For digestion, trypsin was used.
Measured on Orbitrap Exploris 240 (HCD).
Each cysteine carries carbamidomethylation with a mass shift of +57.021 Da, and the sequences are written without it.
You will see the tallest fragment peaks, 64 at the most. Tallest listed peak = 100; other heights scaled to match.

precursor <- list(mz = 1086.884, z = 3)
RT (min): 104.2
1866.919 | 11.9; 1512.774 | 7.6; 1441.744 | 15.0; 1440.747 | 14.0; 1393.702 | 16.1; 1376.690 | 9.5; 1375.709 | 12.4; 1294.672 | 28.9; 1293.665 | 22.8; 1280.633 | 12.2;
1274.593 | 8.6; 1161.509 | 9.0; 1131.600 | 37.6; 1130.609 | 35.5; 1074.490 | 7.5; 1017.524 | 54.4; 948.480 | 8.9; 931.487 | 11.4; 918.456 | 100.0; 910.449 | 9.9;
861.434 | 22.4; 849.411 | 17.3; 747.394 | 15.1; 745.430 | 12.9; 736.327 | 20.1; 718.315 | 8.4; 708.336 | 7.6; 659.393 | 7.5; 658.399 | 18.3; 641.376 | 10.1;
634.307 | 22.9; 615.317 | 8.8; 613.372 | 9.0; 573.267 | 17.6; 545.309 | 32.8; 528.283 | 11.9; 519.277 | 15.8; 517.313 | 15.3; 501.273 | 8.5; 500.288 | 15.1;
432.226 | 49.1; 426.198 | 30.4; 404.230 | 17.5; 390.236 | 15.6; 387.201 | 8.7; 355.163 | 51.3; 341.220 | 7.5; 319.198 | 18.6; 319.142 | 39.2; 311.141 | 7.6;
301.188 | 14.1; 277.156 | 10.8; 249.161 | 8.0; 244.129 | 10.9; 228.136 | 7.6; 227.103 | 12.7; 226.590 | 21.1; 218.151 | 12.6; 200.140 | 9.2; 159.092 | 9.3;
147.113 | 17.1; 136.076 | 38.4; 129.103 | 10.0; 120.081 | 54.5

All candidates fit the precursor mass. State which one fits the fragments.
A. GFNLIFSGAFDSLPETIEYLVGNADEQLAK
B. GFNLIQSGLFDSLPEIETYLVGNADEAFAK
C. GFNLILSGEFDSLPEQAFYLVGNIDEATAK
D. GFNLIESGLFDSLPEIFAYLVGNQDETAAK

Candidate C. The b and y ions that match come to 5 for A, 6 for B, 21 for C and 11 for D.

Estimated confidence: 99%
Peaks accounted for: 918.46 (y9); 120.08 (imm(F)); 1017.52 (y10); 355.16 (int. PEQ); 432.23 (b4); 319.14 (b3); 136.08 (imm(Y)); 1130.61 (y11); 545.31 (b5); 426.20 (int. PEQA); 1294.67 (y12 isotope); 634.31 (y6); 1293.67 (y12); 861.43 (y8); 319.20 (y3); 658.40 (b6); 573.27 (int. PEQAF); 404.23 (a4); 147.11 (y1); 1393.70 (b13); 519.28 (y5); 390.24 (y4); 517.31 (a5); 747.39 (y7); 1441.74 (y13 isotope); 301.19 (y3-H2O); 1440.75 (y13); 745.43 (b7); 227.10 (int. PE); 218.15 (y2); 1375.71 (b13-H2O); 1280.63 (b12); 528.28 (b5-NH3); 931.49 (b9); 244.13 (int. ATA); 277.16 (int. YL); 641.38 (b6-NH3); 129.10 (y1-H2O); 1376.69 (b13-NH3); 200.14 (y2-H2O); 501.27 (y5-H2O); 249.16 (int. YL-CO); 311.14 (int. FY); 228.14 (int. NL); 341.22 (int. NLI)